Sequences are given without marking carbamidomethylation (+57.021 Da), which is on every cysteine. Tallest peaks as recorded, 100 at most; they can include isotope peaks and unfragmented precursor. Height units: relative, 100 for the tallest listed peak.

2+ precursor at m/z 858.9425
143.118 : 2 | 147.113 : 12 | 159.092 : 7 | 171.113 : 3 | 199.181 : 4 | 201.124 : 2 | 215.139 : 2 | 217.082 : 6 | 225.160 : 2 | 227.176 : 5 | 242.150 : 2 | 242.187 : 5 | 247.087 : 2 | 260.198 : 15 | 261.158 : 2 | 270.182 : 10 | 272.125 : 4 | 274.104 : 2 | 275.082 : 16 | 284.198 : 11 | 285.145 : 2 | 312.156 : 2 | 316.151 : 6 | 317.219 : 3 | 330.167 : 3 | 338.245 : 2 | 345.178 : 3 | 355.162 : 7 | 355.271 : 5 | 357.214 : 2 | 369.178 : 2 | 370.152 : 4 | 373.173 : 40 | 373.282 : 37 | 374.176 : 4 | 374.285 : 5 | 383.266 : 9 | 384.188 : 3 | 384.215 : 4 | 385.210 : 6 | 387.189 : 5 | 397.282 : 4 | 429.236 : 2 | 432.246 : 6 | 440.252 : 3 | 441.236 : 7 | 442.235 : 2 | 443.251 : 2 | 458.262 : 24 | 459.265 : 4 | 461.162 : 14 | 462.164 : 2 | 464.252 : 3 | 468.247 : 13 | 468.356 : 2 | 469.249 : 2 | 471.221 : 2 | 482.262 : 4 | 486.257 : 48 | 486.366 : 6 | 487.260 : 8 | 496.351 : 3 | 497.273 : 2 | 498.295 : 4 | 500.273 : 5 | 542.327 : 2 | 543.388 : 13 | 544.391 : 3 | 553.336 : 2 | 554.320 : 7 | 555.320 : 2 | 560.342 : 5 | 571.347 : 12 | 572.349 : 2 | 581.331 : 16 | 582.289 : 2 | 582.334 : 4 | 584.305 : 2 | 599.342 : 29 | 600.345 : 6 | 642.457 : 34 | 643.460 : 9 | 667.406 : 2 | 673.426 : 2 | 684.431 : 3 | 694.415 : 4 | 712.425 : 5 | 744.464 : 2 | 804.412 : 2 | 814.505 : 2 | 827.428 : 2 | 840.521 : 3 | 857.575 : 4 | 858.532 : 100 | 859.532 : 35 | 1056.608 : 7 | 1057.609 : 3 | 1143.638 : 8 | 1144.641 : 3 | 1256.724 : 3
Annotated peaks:
147.113	y(1)
260.198	y(2)
317.219	y(3)
432.246	y(4)
560.342	y(5)
673.426	y(6)
744.464	y(7)
1056.608	y(10)
1143.638	y(11)
1256.724	y(12)
275.082	b(2)
461.162	b(3)
242.187	y(2)-H2O
247.087	a(2)
159.092	imm W
462.164	b(3) M+1
1057.609	y(10) M+1
1144.641	y(11) M+1
Proposed sequence: NCWISPNTAIKN[Deamidated]GLK (confidence 0.99)
Molecular formula: C75H121N21O23S
Calculated mass: 1715.8665 Da
Share of listed intensity explained: 15%
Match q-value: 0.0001
Source protein: Putative UDP-3-O-[3-hydroxymyristoyl] glucosamine N-acyltransferase (lpxD2, D5RFG9)
Protein positions: 253-267
Protein's organism: Fusobacterium nucleatum
Observed mass: 1715.870 Da
Order not shown by the fragments: N1-C2, P6-T8

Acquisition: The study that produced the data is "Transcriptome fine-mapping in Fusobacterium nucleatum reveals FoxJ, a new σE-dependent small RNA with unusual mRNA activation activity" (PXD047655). The origin of the sample is Fusobacterium nucleatum subsp. nucleatum ATCC 23726. The sample was digested using trypsin. Precursors were fragmented using HCD; instrument: Orbitrap Fusion.